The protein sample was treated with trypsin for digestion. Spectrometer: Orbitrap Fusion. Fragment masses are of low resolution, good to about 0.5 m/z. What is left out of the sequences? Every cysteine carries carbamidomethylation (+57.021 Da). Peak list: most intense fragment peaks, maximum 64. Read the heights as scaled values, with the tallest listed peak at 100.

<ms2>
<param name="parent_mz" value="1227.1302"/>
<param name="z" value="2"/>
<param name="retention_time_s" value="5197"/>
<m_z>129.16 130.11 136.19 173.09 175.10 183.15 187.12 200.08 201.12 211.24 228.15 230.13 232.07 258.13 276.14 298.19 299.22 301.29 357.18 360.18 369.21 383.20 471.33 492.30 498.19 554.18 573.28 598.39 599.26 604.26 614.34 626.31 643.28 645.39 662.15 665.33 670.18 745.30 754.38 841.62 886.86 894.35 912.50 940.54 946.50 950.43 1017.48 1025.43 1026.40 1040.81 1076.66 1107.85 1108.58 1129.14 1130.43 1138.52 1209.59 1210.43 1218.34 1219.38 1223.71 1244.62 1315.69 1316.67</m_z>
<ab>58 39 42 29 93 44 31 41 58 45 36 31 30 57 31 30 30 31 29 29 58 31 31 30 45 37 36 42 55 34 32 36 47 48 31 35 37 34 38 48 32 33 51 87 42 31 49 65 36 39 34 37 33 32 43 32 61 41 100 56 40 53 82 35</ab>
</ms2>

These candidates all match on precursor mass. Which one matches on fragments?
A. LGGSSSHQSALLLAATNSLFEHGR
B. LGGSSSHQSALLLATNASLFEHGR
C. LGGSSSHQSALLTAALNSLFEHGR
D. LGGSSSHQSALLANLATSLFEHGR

Choose D, LGGSSSHQSALLANLATSLFEHGR. Number of matched b and y ions: 15 for A, 15 for B, 14 for C and 19 for D.

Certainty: 99%
Fragment assignments: 175.10 y1, 200.08 a3, 228.15 b3, 232.07 y2, 369.21 y3, 498.19 y4, 626.31 b7, 645.39 y5, 754.38 b8, 894.35 b10-H2O, 912.50 b10, 946.50 y8, 1017.48 y9, 1025.43 b11, 1026.40 b11 iso1, 1130.43 y10, 1138.52 b12, 1209.59 b13, 1210.43 b13 iso1, 1218.34 prec-H2O++, 1244.62 y11, 1315.69 y12, 1316.67 y12 iso1